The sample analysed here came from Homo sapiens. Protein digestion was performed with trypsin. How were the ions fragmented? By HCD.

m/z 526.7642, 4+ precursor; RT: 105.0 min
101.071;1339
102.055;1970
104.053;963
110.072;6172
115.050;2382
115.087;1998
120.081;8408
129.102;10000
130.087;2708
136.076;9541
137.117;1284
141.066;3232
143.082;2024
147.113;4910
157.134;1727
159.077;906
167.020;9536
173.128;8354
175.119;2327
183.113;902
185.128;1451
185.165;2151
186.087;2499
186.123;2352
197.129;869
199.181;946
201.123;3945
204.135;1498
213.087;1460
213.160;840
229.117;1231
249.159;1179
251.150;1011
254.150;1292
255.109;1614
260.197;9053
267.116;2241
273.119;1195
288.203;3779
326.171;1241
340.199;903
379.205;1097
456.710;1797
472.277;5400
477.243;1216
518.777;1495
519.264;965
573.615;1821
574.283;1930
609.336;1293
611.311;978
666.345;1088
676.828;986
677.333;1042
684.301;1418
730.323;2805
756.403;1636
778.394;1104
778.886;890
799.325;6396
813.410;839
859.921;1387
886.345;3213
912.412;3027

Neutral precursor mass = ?
Evaluating 4 × (m/z − 1.00728) gives 2103.028 Da.

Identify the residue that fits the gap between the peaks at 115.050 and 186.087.
The gap amounts to 71.037; the matching residue is alanine (A) at residue mass 71.037.

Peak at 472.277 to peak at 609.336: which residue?
gap=137.059; residue=histidine (H); residue mass=137.059

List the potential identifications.
GGASIYGKQFEDELHPDLK
Probability correct: 0.99

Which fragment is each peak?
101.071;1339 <immonium Q>
102.055;1970 <immonium E>
104.053;963 <n/a>
110.072;6172 <immonium H>
115.050;2382 <b2>
115.087;1998 <n/a>
120.081;8408 <immonium F>
129.102;10000 <y1-H2O>
130.087;2708 <y1-NH3>
136.076;9541 <immonium Y>
137.117;1284 <n/a>
141.066;3232 <n/a>
143.082;2024 <n/a>
147.113;4910 <y1>
157.134;1727 <n/a>
159.077;906 <n/a>
167.020;9536 <n/a>
173.128;8354 <n/a>
175.119;2327 <n/a>
183.113;902 <n/a>
185.128;1451 <n/a>
185.165;2151 <n/a>
186.087;2499 <b3>
186.123;2352 <n/a>
197.129;869 <n/a>
199.181;946 <n/a>
201.123;3945 <n/a>
204.135;1498 <n/a>
213.087;1460 <n/a>
213.160;840 <n/a>
229.117;1231 <n/a>
249.159;1179 <n/a>
251.150;1011 <n/a>
254.150;1292 <n/a>
255.109;1614 <b4-H2O>
260.197;9053 <y2>
267.116;2241 <n/a>
273.119;1195 <b4>
288.203;3779 <n/a>
326.171;1241 <internal-PDL>
340.199;903 <n/a>
379.205;1097 <n/a>
456.710;1797 <n/a>
472.277;5400 <y4>
477.243;1216 <internal-YGKQ>
518.777;1495 <n/a>
519.264;965 <y13^3+>
573.615;1821 <y14^3+>
574.283;1930 <n/a>
609.336;1293 <y5>
611.311;978 <y15^3+>
666.345;1088 <n/a>
676.828;986 <y11-H2O^2+>
677.333;1042 <y11-H2O^2+ iso1>
684.301;1418 <n/a>
730.323;2805 <n/a>
756.403;1636 <n/a>
778.394;1104 <y13^2+>
778.886;890 <n/a>
799.325;6396 <n/a>
813.410;839 <n/a>
859.921;1387 <y14^2+>
886.345;3213 <n/a>
912.412;3027 <n/a>

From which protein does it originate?
Peptidyl-prolyl cis-trans isomerase-like 1 (PPIL1, Q9Y3C6), residues 73 to 91.